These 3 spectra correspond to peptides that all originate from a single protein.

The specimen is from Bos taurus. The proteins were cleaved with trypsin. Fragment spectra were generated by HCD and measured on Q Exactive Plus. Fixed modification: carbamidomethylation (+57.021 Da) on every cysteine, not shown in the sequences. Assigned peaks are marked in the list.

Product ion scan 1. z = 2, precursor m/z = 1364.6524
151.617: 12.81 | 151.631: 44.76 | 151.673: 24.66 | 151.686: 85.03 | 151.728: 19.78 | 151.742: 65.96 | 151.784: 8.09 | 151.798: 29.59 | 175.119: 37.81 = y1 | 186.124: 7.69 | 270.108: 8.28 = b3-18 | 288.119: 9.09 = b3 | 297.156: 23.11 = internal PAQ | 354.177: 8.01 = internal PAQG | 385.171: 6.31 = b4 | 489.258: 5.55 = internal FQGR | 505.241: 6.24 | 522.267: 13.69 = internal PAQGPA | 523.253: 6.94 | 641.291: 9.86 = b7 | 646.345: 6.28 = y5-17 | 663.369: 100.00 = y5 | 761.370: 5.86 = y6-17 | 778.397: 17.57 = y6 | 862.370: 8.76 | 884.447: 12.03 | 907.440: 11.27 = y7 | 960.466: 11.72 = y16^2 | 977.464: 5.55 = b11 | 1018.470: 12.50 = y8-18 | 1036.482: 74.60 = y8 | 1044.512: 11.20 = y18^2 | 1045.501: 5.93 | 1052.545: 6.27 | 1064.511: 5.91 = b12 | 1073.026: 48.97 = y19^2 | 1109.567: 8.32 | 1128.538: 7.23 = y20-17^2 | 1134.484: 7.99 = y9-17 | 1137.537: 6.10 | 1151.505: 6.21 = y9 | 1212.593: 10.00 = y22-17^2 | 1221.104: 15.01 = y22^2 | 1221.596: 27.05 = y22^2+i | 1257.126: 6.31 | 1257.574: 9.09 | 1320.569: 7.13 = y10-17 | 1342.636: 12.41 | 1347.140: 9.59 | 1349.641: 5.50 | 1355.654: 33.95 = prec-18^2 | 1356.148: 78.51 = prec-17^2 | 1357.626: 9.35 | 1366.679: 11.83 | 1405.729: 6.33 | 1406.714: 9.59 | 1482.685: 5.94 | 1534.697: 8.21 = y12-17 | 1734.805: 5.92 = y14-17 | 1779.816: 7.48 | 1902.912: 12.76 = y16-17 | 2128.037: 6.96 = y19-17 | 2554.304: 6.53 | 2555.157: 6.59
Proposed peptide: (ac)-SSAPAQGPAPASLTLWDEEDFQGRR - confident, 99%

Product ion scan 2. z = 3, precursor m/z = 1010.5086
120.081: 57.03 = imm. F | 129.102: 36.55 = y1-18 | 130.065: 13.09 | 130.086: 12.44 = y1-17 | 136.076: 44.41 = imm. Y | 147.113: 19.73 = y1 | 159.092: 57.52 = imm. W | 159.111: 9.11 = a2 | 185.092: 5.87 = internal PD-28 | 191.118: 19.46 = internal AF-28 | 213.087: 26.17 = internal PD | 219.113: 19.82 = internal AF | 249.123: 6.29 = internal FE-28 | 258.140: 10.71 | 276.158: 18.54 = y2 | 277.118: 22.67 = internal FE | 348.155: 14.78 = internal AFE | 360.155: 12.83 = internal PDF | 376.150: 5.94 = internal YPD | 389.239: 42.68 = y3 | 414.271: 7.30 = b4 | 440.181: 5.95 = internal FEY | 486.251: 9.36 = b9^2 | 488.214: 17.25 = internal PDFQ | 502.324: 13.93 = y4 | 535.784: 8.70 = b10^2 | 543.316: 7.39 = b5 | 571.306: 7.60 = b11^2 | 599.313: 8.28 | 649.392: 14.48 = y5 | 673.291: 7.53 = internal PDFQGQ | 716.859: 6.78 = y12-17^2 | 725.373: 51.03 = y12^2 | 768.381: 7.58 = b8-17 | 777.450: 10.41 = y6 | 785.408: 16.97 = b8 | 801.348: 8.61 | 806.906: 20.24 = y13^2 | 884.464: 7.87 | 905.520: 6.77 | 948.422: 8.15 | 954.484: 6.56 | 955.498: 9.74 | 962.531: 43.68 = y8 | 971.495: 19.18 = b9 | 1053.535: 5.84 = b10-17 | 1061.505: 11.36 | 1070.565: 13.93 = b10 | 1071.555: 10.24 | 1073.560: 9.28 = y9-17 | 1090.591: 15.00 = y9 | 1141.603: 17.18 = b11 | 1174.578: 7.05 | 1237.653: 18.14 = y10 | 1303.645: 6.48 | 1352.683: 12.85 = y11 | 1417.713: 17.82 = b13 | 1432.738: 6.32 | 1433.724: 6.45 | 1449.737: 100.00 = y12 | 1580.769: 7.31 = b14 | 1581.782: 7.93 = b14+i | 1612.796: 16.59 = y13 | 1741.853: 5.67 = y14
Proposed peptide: SVKVENGAWVAFEYPDFQGQQFILEK - confident, 99%

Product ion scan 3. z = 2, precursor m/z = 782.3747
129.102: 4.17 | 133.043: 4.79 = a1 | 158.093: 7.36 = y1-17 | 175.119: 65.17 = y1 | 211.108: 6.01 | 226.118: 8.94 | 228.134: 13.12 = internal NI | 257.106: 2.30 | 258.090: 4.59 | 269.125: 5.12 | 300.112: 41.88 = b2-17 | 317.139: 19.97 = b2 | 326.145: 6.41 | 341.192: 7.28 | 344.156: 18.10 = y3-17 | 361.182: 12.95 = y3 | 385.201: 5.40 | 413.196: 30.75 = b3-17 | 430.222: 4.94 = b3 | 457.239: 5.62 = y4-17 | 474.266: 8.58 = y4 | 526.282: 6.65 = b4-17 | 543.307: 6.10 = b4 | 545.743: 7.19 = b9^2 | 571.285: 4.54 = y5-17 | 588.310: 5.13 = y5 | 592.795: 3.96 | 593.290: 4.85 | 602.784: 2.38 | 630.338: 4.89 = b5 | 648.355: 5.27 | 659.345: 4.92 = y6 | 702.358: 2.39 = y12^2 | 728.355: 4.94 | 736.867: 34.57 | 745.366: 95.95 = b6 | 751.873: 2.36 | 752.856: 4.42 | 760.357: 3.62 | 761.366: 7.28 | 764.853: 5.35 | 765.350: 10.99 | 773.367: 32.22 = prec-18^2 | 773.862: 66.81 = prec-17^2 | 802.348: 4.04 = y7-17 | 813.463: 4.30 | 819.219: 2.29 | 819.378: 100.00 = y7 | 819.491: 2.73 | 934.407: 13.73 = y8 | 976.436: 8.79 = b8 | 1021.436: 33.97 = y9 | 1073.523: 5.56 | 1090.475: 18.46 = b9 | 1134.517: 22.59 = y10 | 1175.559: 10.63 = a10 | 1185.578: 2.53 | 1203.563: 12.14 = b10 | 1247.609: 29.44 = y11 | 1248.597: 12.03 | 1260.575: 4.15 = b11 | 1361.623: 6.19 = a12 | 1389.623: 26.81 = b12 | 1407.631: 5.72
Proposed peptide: CRLLSDCANIGER - confident, 99%

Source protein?
Beta-crystallin A2 (CRYBA2, P26444).

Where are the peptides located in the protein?
SSAPAQGPAPASLTLWDEEDFQGRR (2-26), CRLLSDCANIGER (27-39), SVKVENGAWVAFEYPDFQGQQFILEK (47-72).

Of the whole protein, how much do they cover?
32% of the sequence (64 out of 197 residues).